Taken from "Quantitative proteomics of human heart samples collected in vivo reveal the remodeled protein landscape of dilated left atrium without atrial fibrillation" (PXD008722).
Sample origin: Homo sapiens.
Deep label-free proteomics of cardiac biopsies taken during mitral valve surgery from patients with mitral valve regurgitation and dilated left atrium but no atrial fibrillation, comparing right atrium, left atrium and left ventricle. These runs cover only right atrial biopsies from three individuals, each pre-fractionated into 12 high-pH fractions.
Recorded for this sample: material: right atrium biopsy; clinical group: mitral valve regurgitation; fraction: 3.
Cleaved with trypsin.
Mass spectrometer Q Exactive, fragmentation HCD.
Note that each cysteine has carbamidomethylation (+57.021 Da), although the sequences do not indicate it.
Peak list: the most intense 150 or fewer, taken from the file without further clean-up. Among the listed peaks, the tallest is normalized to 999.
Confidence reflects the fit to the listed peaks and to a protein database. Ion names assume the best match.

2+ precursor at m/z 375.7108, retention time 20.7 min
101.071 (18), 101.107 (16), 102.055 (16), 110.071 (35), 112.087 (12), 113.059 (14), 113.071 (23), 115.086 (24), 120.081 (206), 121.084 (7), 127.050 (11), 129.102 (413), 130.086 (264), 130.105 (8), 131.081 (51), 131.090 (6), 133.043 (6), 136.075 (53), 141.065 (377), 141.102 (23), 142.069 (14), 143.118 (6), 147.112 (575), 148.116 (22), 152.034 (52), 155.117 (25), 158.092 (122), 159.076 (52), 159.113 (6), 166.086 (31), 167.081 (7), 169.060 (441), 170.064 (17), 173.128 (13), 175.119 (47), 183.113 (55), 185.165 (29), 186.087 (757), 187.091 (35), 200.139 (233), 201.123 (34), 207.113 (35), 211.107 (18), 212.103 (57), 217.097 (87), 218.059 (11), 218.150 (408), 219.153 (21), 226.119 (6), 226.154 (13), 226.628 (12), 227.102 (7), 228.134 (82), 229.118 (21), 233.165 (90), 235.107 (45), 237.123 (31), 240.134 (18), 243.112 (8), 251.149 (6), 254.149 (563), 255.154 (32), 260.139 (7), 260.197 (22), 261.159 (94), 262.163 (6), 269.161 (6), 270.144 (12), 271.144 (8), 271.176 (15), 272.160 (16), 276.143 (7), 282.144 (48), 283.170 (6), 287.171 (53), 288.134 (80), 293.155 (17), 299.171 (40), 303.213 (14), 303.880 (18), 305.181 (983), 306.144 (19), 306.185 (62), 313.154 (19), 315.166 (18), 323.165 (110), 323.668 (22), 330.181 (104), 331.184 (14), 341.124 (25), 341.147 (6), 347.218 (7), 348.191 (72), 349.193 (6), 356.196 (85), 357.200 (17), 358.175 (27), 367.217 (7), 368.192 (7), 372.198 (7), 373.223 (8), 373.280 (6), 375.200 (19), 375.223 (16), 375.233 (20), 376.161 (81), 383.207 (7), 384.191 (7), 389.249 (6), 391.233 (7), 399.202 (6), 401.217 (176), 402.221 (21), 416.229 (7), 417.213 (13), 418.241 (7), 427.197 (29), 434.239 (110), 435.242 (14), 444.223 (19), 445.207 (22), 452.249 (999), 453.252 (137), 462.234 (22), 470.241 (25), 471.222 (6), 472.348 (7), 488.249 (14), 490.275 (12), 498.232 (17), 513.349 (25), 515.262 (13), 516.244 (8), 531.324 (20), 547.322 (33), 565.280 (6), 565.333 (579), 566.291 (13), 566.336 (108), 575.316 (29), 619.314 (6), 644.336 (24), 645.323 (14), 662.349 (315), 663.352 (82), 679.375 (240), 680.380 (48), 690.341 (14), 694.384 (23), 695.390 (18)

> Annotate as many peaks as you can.
147.112 → y1 +K
218.150 → y2 +A
305.181 → y3 +S
452.249 → y4 +F
226.628 → y4 2+
565.333 → y5 +I
283.170 → y5 2+
679.375 → y6 +N
186.087 → b2 +AN
299.171 → b3 +I
129.102 → y1-H2O
130.086 → y1-NH3
200.139 → y2-H2O
201.123 → y2-NH3
287.171 → y3-H2O
434.239 → y4-H2O
547.322 → y5-H2O
662.349 → y6-NH3
169.060 → b2-NH3
282.144 → b3-NH3
515.262 → b5-H2O
516.244 → b5-NH3
158.092 → a2
271.176 → a3
131.081 → SA-CO internal
141.065 → SA-H2O internal
159.076 → SA internal
207.113 → FS-CO internal
217.097 → FS-H2O internal
228.134 → NI internal
233.165 → IF-CO internal
235.107 → FS internal
261.159 → IF internal
288.134 → FSA-H2O internal
306.144 → FSA internal
330.181 → IFS-H2O internal
348.191 → IFS internal
375.200 → NIF internal
462.234 → NIFS internal
101.107 → imm K
120.081 → imm F
121.084 → imm F 13C
130.105 → y1-H2O 13C
131.090 → y1-NH3 13C
142.069 → SA-H2O internal 13C
148.116 → y1 13C
170.064 → b2-NH3 13C
187.091 → b2 13C
219.153 → y2 13C
262.163 → IF internal 13C
306.185 → y3 13C
331.184 → IFS-H2O internal 13C
349.193 → IFS internal 13C
435.242 → y4-H2O 13C
453.252 → y4 13C
566.336 → y5 13C
663.352 → y6-NH3 13C
680.380 → y6 13C

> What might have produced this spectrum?
1. ANIFSAK | 99%

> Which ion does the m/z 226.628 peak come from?
m/z 226.628 is y4 2+: the last 4 residues (FSAK), charge 2+.

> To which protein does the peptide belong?
DDB1- and CUL4-associated factor 6 (DCAF6, Q58WW2), residues 95 to 101.